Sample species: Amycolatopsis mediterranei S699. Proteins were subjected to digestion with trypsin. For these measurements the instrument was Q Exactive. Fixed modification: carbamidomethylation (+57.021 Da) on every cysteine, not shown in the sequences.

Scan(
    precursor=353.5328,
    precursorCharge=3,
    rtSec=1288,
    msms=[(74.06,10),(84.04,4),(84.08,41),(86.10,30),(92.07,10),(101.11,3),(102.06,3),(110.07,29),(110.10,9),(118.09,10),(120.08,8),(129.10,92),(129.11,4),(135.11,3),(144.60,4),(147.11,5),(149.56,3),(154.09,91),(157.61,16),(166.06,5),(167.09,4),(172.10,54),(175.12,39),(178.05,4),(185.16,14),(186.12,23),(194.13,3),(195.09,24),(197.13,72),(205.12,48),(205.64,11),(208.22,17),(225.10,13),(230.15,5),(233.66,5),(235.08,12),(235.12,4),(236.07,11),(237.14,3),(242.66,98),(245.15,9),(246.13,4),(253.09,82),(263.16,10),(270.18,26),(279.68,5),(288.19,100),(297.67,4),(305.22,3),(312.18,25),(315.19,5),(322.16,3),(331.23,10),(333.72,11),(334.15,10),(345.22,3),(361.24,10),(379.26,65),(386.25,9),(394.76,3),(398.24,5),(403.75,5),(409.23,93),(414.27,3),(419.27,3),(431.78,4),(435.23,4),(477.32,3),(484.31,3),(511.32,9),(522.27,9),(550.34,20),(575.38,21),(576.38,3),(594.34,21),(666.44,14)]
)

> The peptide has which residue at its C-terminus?
Arginine, written R.

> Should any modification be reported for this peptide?
No, none to report.

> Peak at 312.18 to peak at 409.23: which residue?
The distance between the peaks is 97.05, which fits the residue mass of proline (P), 97.05.

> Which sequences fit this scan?
DHVLGKPHR
ID confidence: 99%
Alternatives: nothing close

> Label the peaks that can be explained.
imm. K-NH3 84.08, imm. L/I 86.10, imm. K 101.11, imm. H 110.07, imm. R 129.11, y1 175.12, y3++ 205.12, a2 225.10, b2-H2O 235.08, b2 253.09, int VLG 270.18, y5++ 297.67, y2 312.18, y8+++ 315.19, b3-H2O 334.15, y7++ 403.75, y3 409.23, b5 522.27, y5 594.34